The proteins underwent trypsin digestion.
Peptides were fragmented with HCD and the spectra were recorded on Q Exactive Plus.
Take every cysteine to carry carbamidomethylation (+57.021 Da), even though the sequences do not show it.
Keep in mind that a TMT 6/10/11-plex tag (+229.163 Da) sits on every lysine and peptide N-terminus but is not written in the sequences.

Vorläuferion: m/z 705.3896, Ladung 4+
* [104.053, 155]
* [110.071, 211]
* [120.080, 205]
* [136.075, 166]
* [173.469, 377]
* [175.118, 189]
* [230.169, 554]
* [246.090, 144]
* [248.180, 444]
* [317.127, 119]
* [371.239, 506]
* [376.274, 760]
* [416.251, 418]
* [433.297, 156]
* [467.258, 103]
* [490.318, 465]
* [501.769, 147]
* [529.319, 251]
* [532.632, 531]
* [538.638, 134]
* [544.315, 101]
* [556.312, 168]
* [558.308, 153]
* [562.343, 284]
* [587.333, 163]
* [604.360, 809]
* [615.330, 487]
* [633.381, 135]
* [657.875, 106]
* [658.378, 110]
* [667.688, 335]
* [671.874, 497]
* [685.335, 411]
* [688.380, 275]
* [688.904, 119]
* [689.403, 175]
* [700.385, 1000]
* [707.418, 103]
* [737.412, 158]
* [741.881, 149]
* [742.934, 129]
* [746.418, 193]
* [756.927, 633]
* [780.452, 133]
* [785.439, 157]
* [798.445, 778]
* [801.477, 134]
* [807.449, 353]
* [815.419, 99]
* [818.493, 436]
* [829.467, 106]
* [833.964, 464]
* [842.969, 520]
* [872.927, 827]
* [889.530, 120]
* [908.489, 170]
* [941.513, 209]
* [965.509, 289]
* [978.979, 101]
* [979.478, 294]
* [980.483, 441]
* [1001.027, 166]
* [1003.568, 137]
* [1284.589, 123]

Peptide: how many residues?
23 residues.

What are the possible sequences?
AIDHAAHGLNIGLTAMNALTNNK
Probability correct: 0.99

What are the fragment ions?
104.05 is M immonium | 110.07 is H immonium | 230.17 is whole tag | 246.09 is int(MN) | 317.13 is int(AMN) | 376.27 is y1 | 467.26 is b12^3 | 490.32 is y2 | 501.77 is b8^2 | 529.32 is b3 | 538.64 is b14^3 | 558.31 is b9^2 | 587.33 is y3-17 | 604.36 is y3 | 615.33 is b10^2 | 667.69 is b18^3 | 671.87 is b11^2 | 688.38 is y4-17 | 700.39 is b12^2 | 737.41 is b5 | 756.93 is b13^2 | 798.45 is b14-18^2 | 807.45 is b14^2 | 818.49 is y5 | 833.96 is b15-18^2 | 842.97 is b15^2 | 889.53 is y6 | 908.49 is b16^2 | 965.51 is b17^2 | 1001.03 is b18^2 | 1003.57 is y7

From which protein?
Uncharacterized protein (CTHT_0068470, G0SH28, Chaetomium thermophilum), residues 95 to 117.

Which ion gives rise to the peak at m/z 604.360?
Identity of m/z 604.360: y3 - the last 3 residues (NNK), charge 1+.

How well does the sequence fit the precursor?
A theoretical m/z of 705.3904 puts the error at -1.1 ppm.